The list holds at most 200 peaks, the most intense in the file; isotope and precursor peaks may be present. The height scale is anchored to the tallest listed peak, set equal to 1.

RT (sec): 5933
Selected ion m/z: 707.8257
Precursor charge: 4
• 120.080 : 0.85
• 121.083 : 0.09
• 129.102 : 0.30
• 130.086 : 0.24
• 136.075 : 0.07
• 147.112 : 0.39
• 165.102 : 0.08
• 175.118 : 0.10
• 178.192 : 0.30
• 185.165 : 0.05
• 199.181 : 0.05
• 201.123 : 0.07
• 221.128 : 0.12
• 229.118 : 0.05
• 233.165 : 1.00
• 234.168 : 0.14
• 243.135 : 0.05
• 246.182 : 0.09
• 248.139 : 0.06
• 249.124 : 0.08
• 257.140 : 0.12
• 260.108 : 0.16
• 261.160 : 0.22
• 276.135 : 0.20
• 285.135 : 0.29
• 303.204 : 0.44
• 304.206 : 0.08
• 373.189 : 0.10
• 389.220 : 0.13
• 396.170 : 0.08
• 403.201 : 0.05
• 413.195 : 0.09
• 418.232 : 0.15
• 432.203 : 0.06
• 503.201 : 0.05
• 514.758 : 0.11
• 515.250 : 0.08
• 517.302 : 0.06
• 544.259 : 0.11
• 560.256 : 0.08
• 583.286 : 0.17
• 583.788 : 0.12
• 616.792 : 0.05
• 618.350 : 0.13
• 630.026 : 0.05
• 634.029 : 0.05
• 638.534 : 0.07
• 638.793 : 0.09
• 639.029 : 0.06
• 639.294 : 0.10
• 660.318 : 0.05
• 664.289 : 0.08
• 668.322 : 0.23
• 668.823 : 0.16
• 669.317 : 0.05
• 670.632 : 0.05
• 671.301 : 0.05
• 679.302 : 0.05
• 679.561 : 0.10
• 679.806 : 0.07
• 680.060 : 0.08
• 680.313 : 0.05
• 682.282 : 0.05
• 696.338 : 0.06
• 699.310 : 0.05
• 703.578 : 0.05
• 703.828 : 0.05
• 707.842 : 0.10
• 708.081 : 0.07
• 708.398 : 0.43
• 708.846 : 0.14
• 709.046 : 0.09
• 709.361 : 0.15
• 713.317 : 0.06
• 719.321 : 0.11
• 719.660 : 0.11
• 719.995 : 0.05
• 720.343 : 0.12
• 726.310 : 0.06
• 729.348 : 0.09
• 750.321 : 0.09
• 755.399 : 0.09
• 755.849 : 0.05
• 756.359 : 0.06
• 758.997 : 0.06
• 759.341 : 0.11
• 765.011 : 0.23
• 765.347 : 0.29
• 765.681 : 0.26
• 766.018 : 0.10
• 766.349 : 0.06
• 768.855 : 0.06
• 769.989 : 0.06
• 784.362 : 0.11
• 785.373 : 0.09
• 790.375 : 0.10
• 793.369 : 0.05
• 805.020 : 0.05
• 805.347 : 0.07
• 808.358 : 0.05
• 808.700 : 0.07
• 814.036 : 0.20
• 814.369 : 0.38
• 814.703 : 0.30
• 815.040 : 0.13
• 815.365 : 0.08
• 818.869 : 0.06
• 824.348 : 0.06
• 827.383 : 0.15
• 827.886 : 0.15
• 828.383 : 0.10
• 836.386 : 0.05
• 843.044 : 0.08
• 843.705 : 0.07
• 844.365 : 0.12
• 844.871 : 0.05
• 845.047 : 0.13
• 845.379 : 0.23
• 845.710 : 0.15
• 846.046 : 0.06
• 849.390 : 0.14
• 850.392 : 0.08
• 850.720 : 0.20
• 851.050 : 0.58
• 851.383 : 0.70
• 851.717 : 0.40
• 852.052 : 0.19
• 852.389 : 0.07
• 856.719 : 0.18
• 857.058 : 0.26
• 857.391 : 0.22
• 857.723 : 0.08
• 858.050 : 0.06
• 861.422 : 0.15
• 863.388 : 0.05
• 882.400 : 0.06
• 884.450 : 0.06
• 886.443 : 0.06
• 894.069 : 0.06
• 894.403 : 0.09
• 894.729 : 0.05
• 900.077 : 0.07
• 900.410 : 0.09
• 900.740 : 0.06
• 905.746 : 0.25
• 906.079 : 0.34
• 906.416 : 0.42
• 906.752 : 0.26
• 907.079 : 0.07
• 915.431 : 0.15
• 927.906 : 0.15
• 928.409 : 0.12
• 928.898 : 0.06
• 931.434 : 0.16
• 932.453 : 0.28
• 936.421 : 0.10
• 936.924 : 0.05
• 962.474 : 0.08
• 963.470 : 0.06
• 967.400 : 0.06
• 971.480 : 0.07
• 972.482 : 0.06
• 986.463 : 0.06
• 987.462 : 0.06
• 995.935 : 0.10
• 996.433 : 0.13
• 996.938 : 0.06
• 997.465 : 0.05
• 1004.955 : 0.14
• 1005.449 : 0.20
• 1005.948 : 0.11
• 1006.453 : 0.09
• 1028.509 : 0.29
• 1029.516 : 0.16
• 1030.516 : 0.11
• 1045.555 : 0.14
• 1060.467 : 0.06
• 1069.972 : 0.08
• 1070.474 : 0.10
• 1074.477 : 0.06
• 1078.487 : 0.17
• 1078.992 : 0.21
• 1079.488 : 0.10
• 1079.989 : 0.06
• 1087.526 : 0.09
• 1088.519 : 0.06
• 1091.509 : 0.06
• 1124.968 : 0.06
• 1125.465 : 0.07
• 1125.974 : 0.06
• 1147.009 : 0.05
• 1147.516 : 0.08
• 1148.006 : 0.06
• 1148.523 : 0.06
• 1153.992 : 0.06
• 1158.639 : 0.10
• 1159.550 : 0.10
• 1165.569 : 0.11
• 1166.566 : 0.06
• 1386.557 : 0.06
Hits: {"LFQFHFHW(diox)GSTNEHGSEHTVDGVK": "strong, 90%"}
Modifications: dioxidation on W8
Formula: C127H174N36O39
Error: -0.1 ppm
Bonds covered: 22 of 23
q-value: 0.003
Organism: Homo sapiens
Ion assignments:
233.17	a(2)
120.08	Imm-F
303.20	y(3)
906.42	y(23)(3+) iso2
147.11	y(1)
814.37	y(21)(3+) iso1
906.08	y(23)(3+) iso1
129.10	y(1)-H2O
814.70	y(21)(3+) iso2
1028.51	y(10)
765.35	y(20)(3+) iso1
285.14	int FH
765.68	y(20)(3+) iso2
857.06	y(22)(3+) iso1
906.75	y(23)(3+) iso3
905.75	y(23)(3+)
130.09	y(1)-NH3
765.01	y(20)(3+)
857.39	y(22)(3+) iso2
261.16	b(2)
1078.99	y(19)(2+) iso1
1005.45	y(18)(2+) iso1
814.04	y(21)(3+)
276.14	int FQ
856.72	y(22)(3+)
1078.49	y(19)(2+)
583.29	y(11)(2+)
1029.52	y(10) iso1
827.89	y(16)(2+) iso1
418.23	y(4)
927.91	y(17)-NH3(2+)
827.38	y(16)(2+)
234.17	a(2) iso1
1004.96	y(18)(2+)
618.35	y(6)
996.43	y(18)-H2O(2+) iso1
389.22	b(3)
815.04	y(21)(3+) iso3
928.41	y(17)-NH3(2+) iso1
583.79	y(11)(2+) iso1
257.14	int FH-CO
1005.95	y(18)(2+) iso2
719.66	y(19)(3+) iso1
759.34	b(12)-NH3(2+)
1165.57	y(11)
1030.52	y(10) iso2
719.32	y(19)(3+)
514.76	y(10)(2+)
639.29	y(12)-NH3(2+)
995.94	y(18)-H2O(2+)
828.38	y(16)(2+) iso2
766.02	y(20)(3+) iso3
1079.49	y(19)(2+) iso2
679.56	y(23)(4+)
936.42	y(17)(2+)
1070.47	y(19)-NH3(2+) iso1
1006.45	y(18)(2+) iso3
755.40	y(7)
638.79	y(12)-H2O(2+)
246.18	y(2)
121.08	Imm-F iso1
413.20	int QFH
857.72	y(22)(3+) iso3
1147.52	b(19)-H2O(2+)
680.06	y(23)(4+) iso2
1069.97	y(19)-NH3(2+)
304.21	y(3) iso1
971.48	y(9)
679.81	y(23)(4+) iso1
201.12	int TV
996.94	y(18)-H2O(2+) iso2
517.30	y(5)
1079.99	y(19)(2+) iso3
972.48	y(9) iso1
248.14	int FQ-CO
818.87	y(16)-NH3(2+)
432.20	y(12)(3+)
884.45	y(8)
1166.57	y(11) iso1
720.00	y(19)(3+) iso2
680.31	y(23)(4+) iso3
616.79	b(9)(2+)
1147.01	y(20)(2+)
936.92	y(17)(2+) iso1
703.58	precursor-NH3(4+)
660.32	b(10)(2+)
703.83	precursor-NH3(4+) iso1

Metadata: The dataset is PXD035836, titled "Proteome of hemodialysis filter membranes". Organism of origin: Homo sapiens. The sample: material: hemodialysis membrane eluate; clinical group: end stage renal disease; treatment: hemodialysis; extract: chaotropic buffer elution; method: Orbitrap Fusion Lumos. Enzyme: trypsin. Dissociation method: HCD.